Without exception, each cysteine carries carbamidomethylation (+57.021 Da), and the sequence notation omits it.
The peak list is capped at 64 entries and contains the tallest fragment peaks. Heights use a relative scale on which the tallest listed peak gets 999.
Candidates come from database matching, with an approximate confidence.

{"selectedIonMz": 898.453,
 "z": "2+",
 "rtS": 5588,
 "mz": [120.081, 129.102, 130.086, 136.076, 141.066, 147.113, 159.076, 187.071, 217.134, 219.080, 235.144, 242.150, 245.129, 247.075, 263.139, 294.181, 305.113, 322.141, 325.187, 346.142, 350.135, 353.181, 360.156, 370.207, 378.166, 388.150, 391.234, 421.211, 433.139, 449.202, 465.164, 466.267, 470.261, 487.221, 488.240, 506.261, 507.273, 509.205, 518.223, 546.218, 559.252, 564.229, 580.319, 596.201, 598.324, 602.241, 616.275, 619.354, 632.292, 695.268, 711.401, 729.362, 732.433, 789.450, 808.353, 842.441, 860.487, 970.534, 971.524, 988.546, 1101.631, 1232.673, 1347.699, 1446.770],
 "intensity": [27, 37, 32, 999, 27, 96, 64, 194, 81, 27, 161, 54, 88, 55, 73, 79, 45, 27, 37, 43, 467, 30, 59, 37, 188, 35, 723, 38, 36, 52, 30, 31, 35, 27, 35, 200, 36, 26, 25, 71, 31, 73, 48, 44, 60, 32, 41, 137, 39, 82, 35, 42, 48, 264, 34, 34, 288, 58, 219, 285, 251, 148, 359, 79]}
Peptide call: GEYVDMIQAGILDPFK, probability 99%
Matched intensity: 86%
Measured neutral mass: 1794.891 Da
Residues the ladder does not order: G1-E2
Fragment annotation:
  147.113 y1
  294.181 y2
  391.234 y3
  506.261 y4
  732.433 y6
  789.450 y7
  860.487 y8
  988.546 y9
  1101.631 y10
  1232.673 y11
  1347.699 y12
  1446.770 y13
  187.071 b2
  350.135 b3
  449.202 b4
  564.229 b5
  695.268 b6
  808.353 b7
  129.102 y1-18
  130.086 y1-17
  970.534 y9-18
  971.524 y9-17
  546.218 b5-18
  159.076 a2
  322.141 a3
  421.211 a4
  217.134 int(PF-28)
  219.080 int(DM-28)
  235.144 int(YV-28)
  242.150 int(IQ)
  245.129 int(PF)
  247.075 int(DM)
  263.139 int(YV)
  346.142 int(VDM)
  360.156 int(DMI)
  370.207 int(IQAG)
  378.166 int(YVD)
  509.205 int(YVDM)
  120.081 F immonium
  136.076 Y immonium

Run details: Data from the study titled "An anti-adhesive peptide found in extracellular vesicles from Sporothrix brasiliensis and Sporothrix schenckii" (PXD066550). Sample source (organism): Sporothrix sp. The digest was prepared with trypsin. MS/MS on Orbitrap Exploris 480, fragmentation by HCD.